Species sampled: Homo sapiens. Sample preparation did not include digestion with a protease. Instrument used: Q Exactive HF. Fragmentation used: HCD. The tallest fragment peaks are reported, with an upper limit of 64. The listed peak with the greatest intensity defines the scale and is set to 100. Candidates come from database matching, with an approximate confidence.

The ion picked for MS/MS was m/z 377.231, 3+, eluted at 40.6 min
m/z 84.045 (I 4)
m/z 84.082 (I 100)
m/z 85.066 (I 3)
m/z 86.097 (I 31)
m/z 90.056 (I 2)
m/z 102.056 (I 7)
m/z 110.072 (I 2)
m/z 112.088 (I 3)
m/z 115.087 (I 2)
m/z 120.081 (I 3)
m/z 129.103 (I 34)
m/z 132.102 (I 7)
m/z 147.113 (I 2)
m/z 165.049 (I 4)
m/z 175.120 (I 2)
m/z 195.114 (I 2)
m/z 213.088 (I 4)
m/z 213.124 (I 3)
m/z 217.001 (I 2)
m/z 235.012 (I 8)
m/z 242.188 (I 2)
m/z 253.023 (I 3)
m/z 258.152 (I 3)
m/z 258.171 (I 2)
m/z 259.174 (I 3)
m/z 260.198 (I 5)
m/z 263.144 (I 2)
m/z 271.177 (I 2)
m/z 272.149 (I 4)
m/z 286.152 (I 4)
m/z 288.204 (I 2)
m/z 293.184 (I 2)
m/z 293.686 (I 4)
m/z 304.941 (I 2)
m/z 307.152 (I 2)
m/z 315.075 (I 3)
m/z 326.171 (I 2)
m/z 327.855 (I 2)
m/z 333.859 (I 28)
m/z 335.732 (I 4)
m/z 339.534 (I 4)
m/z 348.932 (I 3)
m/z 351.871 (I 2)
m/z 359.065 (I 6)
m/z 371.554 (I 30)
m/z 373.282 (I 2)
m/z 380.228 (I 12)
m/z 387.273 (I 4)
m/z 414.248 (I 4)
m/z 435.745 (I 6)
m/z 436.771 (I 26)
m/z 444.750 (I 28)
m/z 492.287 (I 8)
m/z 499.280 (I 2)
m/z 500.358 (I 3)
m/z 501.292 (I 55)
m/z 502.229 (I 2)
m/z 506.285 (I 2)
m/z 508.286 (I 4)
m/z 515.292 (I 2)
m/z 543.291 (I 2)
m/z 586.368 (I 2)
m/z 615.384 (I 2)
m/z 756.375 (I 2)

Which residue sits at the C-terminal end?
Leucine or isoleucine, L/I.

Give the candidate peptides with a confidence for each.
KETRDLVRL (99%)

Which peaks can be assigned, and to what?
immonium E-H2O 84.045
immonium K-NH3 84.082
immonium L/I 86.097
immonium E 102.056
immonium R-NH3 112.088
y1 132.102
b4²⁺ 258.152
y2-NH3 271.177
y2 288.204
b5-NH3²⁺ 307.152
precursor-NH3³⁺ 371.554
y3 387.273
y7²⁺ 436.771
y8-H2O²⁺ 492.287
y4 500.358
y8²⁺ 501.292
int. ETRD 502.229
b4 515.292
y5 615.384